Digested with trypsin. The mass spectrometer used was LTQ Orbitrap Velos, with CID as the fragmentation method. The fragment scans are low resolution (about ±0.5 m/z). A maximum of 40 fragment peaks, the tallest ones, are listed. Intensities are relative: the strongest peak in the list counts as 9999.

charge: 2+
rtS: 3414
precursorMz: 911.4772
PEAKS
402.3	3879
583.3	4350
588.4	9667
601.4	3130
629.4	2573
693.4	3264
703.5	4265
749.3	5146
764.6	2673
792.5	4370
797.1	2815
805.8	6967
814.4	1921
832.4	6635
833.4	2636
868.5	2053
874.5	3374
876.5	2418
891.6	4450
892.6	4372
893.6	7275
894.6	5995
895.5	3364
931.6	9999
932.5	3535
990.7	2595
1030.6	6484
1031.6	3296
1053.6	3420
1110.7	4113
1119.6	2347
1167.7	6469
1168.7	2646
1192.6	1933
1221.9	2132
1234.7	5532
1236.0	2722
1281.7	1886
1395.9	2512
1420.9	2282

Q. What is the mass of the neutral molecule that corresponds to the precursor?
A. M = (m/z − 1.00728) × 2 = 1820.940 Da.

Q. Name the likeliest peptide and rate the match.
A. IVLTNNHVVEDADQVR (confidence 99%)

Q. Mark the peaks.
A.
402.3	y3
588.4	y5
703.5	y6
764.6	a7
792.5	b7
805.8	y14^2
814.4	y7-H2O
832.4	y7
833.4	y7 M+1
874.5	b8-NH3
891.6	b8
931.6	y8
932.5	y8 M+1
990.7	b9
1030.6	y9
1031.6	y9 M+1
1119.6	b10
1167.7	y10
1168.7	y10 M+1
1234.7	b11
1281.7	y11
1420.9	b13

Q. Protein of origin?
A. Protease DO family protein (MXAN_0934, Q1DDS8), residues 140 to 155.

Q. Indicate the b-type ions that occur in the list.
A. b7, b8, b9, b10, b11 and b13.

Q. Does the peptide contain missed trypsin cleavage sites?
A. Count: 0.